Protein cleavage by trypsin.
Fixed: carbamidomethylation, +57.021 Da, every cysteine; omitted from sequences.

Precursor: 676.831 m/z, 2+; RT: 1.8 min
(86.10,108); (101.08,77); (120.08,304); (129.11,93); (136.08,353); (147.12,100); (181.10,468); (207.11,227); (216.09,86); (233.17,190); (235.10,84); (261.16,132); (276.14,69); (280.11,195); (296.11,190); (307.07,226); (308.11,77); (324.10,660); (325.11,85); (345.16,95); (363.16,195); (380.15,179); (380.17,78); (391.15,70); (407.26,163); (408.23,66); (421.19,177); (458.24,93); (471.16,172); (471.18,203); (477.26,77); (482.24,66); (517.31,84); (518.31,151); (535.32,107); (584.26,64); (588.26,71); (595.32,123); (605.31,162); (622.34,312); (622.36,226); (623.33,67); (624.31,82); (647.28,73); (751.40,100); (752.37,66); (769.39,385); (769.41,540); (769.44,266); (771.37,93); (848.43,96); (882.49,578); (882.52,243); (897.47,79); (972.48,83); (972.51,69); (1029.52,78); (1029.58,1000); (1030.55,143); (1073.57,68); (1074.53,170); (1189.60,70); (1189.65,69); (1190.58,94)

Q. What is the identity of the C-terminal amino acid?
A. Lysine, symbol K.

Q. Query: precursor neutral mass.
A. Applying (m/z − 1.00728) × 2 yields 1351.647 Da.

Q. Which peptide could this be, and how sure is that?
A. YCFLFSQFLK
Confidence: 0.99

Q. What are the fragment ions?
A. 296.11 [a2] | 324.10 [b2] | 407.26 [y3] | 408.23 [int(FLF)] | 471.18 [b3] | 535.32 [y4] | 584.26 [b4] | 595.32 [y9++] | 622.36 [y5] | 751.40 [y6-H2O] | 769.41 [y6] | 882.52 [y7] | 1029.58 [y8] | 1189.60 [y9]

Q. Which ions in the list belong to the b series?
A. b2, b3 and b4.

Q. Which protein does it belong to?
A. lipopolysaccharide heptosyltransferase II (B0X41_06415, A0AB36KF14, Helicobacter pylori), residues 140 to 149 (other genes whose proteins hold it: 9).

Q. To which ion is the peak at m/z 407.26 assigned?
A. m/z 407.26 corresponds to y3, i.e. the last 3 residues (FLK), charge 1+.

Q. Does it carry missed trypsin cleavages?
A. Zero.